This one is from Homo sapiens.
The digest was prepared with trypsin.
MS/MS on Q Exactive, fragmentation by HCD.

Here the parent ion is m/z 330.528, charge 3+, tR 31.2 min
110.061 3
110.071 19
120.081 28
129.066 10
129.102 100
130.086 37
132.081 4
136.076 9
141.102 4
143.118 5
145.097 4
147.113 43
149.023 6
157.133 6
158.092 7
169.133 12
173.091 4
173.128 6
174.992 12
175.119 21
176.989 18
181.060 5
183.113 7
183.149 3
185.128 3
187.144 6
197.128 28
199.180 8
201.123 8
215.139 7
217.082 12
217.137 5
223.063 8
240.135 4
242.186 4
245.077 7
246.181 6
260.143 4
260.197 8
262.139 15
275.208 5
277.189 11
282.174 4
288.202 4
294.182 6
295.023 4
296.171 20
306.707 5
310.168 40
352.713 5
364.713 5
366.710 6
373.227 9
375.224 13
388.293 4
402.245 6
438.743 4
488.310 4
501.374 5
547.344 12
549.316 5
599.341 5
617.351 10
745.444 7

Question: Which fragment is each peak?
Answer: 129.102 y1-H2O, 130.086 y1-NH3, 147.113 y1, 217.137 a2, 262.139 y2, 364.713 y6-NH3 2+, 373.227 b3, 375.224 y3, 438.743 y7 2+, 488.310 y4, 599.341 y5-H2O, 617.351 y5, 745.444 y6

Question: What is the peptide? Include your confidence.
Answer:
* LMKEILDK [almost certain]